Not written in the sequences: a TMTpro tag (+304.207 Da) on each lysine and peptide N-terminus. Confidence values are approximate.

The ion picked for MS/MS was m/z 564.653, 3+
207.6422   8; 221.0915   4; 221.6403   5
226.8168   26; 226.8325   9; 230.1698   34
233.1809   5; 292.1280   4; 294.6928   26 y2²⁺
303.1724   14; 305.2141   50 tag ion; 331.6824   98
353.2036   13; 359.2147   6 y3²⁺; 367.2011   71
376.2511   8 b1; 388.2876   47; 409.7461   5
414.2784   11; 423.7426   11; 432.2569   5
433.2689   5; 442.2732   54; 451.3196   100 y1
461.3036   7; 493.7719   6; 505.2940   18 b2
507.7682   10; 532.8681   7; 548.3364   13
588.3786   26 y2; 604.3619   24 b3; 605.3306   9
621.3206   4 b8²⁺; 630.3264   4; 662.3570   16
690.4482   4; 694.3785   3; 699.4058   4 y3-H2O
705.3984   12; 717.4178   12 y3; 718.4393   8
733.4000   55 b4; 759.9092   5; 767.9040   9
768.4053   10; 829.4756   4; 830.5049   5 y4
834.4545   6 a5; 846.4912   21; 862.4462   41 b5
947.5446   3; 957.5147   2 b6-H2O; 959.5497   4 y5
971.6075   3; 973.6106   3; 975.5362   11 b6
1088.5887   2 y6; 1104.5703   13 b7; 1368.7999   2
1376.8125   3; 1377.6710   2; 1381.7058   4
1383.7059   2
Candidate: AEVEELEHK
Confidence: near certain, 99%
Runners-up: none
PTMs: only the fixed ones
Monoisotopic mass: 1690.9387 Da
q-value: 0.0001
Observed mass: 1690.937 Da
Order not shown by the fragments: none

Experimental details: Protein digestion was performed with trypsin. Analysis was carried out on Orbitrap Fusion Lumos.